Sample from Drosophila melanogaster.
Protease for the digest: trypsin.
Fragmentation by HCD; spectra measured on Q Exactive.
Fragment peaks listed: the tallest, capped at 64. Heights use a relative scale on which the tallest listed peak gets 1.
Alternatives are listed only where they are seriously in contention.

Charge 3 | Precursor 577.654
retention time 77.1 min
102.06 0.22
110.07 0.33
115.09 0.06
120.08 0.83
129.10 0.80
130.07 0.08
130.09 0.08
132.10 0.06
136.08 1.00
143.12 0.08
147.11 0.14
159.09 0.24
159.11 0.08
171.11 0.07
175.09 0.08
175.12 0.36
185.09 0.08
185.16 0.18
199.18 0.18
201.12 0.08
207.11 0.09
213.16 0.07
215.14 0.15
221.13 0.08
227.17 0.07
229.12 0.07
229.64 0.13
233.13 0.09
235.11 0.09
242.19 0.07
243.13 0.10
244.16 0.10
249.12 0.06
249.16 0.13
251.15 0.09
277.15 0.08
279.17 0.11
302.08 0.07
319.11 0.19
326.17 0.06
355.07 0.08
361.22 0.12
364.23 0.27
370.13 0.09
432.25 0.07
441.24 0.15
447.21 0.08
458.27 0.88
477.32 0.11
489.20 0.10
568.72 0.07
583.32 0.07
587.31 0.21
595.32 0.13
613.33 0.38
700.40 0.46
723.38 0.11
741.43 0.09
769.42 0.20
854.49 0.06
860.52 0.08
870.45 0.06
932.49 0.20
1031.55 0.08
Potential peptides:
- LLHLYEYVLEPSVR, 0.99
Mods: none | Theoretical neutral mass: 1729.9403 Da | Matched intensity: 54% | Backbone bonds with an ion: 10 of 13 | Protein: Elongation factor 1-gamma (eEF1gamma, Q9NJH0) | Location: 164-177 | Precursor neutral mass: 1729.940 Da | Peptide ends: one end was not made by the enzyme | Residues the ladder does not order: Y5-E6, S12-V13
Fragment matches:
imm(Y) 136.08
y4 458.27
y6 700.40
y1 175.12
imm(H) 110.07
b3 364.23
imm(E) 102.06
y5 587.31
b7 932.49
b6 769.42
a2 199.18
int(VL-CO) 185.16
y4-NH3 441.24
int(LE-CO) 215.14
int(LY-CO) 249.16
y4++ 229.64
y3 361.22
b4 477.32
int(LE) 243.13
int(LH) 251.15
a6 741.43
b8 1031.55
y4-NH3++ 221.13
int(PS) 185.09
int(LY) 277.15
int(VL) 213.16
b2 227.17